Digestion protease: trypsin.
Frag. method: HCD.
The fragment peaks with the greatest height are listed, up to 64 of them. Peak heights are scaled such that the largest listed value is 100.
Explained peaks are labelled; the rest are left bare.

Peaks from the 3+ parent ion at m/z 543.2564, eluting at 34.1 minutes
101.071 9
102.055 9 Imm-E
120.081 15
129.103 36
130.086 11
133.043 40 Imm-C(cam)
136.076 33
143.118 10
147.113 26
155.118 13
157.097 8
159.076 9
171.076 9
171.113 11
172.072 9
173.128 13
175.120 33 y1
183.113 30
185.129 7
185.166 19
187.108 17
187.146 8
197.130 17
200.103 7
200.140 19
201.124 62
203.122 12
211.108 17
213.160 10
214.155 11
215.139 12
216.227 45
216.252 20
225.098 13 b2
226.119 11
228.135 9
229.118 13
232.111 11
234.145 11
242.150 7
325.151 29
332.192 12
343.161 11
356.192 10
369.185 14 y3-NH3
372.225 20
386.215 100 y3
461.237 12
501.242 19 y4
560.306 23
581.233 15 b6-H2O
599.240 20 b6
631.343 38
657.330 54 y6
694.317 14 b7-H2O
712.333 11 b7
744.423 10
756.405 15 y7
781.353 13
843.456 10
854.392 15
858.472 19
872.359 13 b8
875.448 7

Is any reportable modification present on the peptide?
Yes. To be listed: carbamidomethylation on C8.

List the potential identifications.
SHTEGSLC[Carbamidomethyl]VGVDPNR
Conf.: 0.99

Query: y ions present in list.
y1, y3, y4, y6 and y7.

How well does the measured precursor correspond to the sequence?
Since the calculated m/z is 543.2546, the error works out to +3.3 ppm.

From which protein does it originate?
Carboxypeptidase A1 (Cpa1, Q7TPZ8, Mus musculus), residues 241 to 255.